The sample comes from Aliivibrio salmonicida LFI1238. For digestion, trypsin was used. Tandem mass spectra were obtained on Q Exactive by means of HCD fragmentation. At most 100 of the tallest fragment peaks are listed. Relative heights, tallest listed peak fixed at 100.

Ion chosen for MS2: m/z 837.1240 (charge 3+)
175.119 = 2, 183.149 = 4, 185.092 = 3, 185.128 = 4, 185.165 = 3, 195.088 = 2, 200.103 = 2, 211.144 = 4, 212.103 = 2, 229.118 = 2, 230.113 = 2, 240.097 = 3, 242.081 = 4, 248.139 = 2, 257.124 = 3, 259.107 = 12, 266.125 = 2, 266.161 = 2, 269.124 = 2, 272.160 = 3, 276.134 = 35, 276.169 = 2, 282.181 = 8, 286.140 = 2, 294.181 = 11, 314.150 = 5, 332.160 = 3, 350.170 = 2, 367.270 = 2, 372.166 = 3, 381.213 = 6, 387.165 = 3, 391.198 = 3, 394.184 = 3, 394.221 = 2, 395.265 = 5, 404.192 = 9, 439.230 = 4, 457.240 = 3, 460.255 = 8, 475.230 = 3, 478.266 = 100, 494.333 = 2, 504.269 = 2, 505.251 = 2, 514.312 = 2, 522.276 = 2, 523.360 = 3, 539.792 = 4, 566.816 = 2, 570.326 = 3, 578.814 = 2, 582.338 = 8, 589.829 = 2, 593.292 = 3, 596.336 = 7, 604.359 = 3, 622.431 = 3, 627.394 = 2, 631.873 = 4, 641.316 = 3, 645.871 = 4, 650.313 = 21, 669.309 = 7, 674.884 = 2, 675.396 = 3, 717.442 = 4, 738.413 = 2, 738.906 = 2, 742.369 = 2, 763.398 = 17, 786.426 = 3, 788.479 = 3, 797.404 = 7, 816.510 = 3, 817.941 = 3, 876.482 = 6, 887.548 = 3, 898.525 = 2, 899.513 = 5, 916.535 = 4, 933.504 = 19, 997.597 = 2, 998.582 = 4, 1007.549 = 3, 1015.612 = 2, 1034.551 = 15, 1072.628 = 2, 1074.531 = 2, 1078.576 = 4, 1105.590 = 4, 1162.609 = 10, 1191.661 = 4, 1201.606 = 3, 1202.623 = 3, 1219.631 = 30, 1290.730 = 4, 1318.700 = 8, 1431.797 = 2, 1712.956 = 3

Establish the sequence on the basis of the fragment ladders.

The 3+ precursor ion, m/z 837.1240, has neutral mass 2508.350 Da.

The y series goes from the C-terminus, and its starting value is water plus a proton (19.018):
y2 294.181: +275.163 = a gap that fits F + K (order open)
y3 381.213: +87.032 = S
y4 478.266: +97.053 = P
y5 593.292: +115.026 = D
y6 650.313: +57.021 = G
y7 763.398: +113.085 = L/I
y8 876.482: +113.084 = L/I
y9 933.504: +57.022 = G
y10 1034.551: +101.047 = T
y11 1105.590: +71.039 = A
y12 1162.609: +57.019 = G
y13 1219.631: +57.022 = G
y14 1318.700: +99.069 = V
y? 1712.956: +394.256 = an open gap
MH+ - last y ion: 796.40 = an open gap

Beginning at a proton (1.007), read the b ions from the N-terminus:
b2 276.134: +275.127 = a gap that fits F + Q, or K + M(+15.99) (order open)
b3 404.192: +128.058 = Q
b4 475.230: +71.038 = A
b6 669.309: +194.079 = a gap that fits G + H (order open)
b7 797.404: +128.095 = K
b9 1007.549: +210.145 = a gap that fits L/I + P (order open)
b10 1078.576: +71.027 = A
b11 1191.661: +113.085 = L/I
b12 1290.730: +99.069 = V

Result: <gap 275.127>QA<gap 194.079>K<gap 210.145>ALVGGATGLLGDPS<gap 275.163>, incomplete where a mass is shown. Mass does not tell L from I, so L stands for either.

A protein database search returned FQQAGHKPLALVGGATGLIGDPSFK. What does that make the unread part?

The gap of 275.127 is FQ, calculated 275.127.
The gap of 194.079 is GH, calculated 194.080.
The gap of 210.145 is PL, calculated 210.137.
The gap of 275.163 is FK, calculated 275.163.
Its calculated mass is 2508.349 Da, and the precursor gives 2508.350.

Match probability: 99%
Peak identities: y(4) (478.266); b(2) (276.134); y(13) (1219.631); y(6) (650.313); y(9) (933.504); y(7) (763.398); y(10) (1034.551); b(2)-NH3 (259.107); y(2) (294.181); y(12) (1162.609); b(3) (404.192); y(14) (1318.700); y(4)-H2O (460.255); int. PLA (282.181); b(6) (669.309); b(7) (797.404); b(11)²⁺ (596.336); y(8) (876.482); y(3) (381.213); int. PLAL (395.265); int. PSF-H2O (314.150); b(11) (1191.661); b(12) (1290.730); b(10) (1078.576); y(11) (1105.590); b(12)²⁺ (645.871); int. PL (211.144); int. LA (185.128); int. PL-CO (183.149); b(10)²⁺ (539.792); int. PSF (332.160); a(6) (641.316); int. PS (185.092); int. TGL (272.160); b(4) (475.230); b(9) (1007.549); y(18) (1712.956); y(5) (593.292); int. QQ (257.124); int. QAGH (394.184); b(3)-NH3 (387.165); int. PLALV (494.333); y(2)-H2O (276.169); int. QA (200.103); a(2) (248.139); int. GH (195.088); b(9)²⁺ (504.269); int. HK (266.161); int. AGHK (394.221); int. GAT-H2O (212.103); int. GAT (230.113); int. IGD (286.140); b(15)²⁺ (738.413); int. AGH (266.125)